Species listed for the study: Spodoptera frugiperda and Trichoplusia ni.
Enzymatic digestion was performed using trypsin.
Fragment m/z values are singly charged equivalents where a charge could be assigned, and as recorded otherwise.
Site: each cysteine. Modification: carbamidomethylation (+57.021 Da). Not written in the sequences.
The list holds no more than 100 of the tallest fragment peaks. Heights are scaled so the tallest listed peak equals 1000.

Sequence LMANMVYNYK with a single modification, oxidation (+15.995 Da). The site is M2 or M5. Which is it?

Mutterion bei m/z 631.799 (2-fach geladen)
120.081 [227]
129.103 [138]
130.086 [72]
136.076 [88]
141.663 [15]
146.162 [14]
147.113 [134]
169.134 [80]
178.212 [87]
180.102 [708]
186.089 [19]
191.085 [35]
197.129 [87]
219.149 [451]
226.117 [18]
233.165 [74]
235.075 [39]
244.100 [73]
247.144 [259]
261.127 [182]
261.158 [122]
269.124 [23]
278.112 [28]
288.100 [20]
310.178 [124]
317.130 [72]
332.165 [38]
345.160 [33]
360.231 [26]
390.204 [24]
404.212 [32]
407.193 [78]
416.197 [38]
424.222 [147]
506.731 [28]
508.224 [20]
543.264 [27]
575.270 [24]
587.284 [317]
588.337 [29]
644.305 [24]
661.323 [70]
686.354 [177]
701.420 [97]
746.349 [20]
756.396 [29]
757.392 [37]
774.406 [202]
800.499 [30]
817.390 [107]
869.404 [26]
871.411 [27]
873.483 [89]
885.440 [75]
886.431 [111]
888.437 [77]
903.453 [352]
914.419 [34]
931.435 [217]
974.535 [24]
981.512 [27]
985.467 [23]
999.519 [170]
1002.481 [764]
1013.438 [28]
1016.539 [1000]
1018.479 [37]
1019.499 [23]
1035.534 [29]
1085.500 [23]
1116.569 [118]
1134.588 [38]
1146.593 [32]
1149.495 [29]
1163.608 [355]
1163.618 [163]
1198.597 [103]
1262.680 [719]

Looking at b2 at 261.127, y7 at 931.435 and y8 at 1002.481, the match is with M2, not with M5. Modified at M2: LM(ox)ANMVYNYK.

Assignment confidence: firm, 99%
Ion assignments:
147.113	y1 +K
310.178	y2 +Y
424.222	y3 +N
587.284	y4 +Y
686.354	y5 +V
817.390	y6 +M
931.435	y7 +N
1002.481	y8 +A
1149.495	y9 +M(ox)
261.127	b2 +LM(ox)
332.165	b3 +A
129.103	y1-H2O
130.086	y1-NH3
407.193	y3-NH3
914.419	y7-NH3
197.129	b2-CH4SO
317.130	internal ANM
345.160	internal NMV
416.197	internal ANMV
508.224	internal NMVY
136.076	imm. Y